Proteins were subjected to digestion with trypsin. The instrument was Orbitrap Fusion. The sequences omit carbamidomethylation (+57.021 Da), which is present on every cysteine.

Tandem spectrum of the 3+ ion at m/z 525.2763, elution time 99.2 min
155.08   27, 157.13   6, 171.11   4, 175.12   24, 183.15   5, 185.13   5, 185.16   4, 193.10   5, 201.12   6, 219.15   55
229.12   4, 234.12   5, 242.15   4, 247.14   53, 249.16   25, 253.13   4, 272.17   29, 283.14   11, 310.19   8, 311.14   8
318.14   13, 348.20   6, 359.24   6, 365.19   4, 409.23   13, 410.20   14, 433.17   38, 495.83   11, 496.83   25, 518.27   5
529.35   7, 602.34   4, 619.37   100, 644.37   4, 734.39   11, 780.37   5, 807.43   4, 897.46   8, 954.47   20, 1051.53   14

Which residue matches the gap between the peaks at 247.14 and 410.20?
The separation is 163.06, consistent with tyrosine (Y) at residue mass 163.06.

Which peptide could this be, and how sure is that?
1. VFYIPGYDPIHPR, very high

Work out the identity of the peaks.
mz,ion
155.08,int(PG)
175.12,y1
219.15,a2
247.14,b2
272.17,y2
283.14,int(FY-CO)
310.19,y5^2
311.14,int(FY)
318.14,int(PGY)
348.20,int(PIH)
409.23,y3
410.20,b3
433.17,int(PGYD)
619.37,y5
734.39,y6
897.46,y7
954.47,y8
1051.53,y9

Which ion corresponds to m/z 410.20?
The ion b3 gives the peak at m/z 410.20; it corresponds to the first 3 residues (VFY), charge 1+.

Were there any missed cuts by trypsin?
Zero.

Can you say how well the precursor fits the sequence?
The error is -1.2 ppm relative to the theoretical m/z of 525.2769.

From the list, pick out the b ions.
b2 and b3.